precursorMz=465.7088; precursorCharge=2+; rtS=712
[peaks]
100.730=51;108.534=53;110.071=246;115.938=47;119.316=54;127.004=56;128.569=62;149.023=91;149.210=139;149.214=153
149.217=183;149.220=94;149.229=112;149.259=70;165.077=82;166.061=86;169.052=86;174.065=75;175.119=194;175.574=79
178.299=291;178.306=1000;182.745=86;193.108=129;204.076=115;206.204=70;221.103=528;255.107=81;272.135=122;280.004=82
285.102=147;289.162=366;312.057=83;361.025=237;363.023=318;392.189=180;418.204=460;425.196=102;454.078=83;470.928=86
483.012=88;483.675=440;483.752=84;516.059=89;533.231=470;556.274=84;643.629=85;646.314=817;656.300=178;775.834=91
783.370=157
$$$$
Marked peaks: 110.071 = imm(H), 175.119 = y(1), 221.103 = b(2)-CH4SO, 272.135 = y(2)-NH3, 285.102 = b(2), 289.162 = y(2), 392.189 = y(6) 2+, 418.204 = y(3), 533.231 = y(4), 646.314 = y(5), 783.370 = y(6)
ID: M(+15.99)HIDENR
Estimated confidence: confident
Calculated mass: 929.4025 Da
Precursor error: +0.6 ppm
Intensity explained: 40%
Bond coverage: 6 of 6
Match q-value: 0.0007
Residues the ladder does not order: none

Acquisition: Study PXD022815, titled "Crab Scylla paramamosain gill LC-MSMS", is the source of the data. Material from Scylla paramamosain was analysed. Gill proteins extracted with 8 M urea and sonication, cleaned up, separated by SDS-PAGE in five fractions, in-gel trypsin digestion, fractions pooled; C18 nanoLC with 194 min gradient on Orbitrap Fusion Lumos, DDA HCD; MaxQuant LFQ. For digestion, trypsin was used. Recorded with HCD fragmentation (instrument: Orbitrap Fusion Lumos).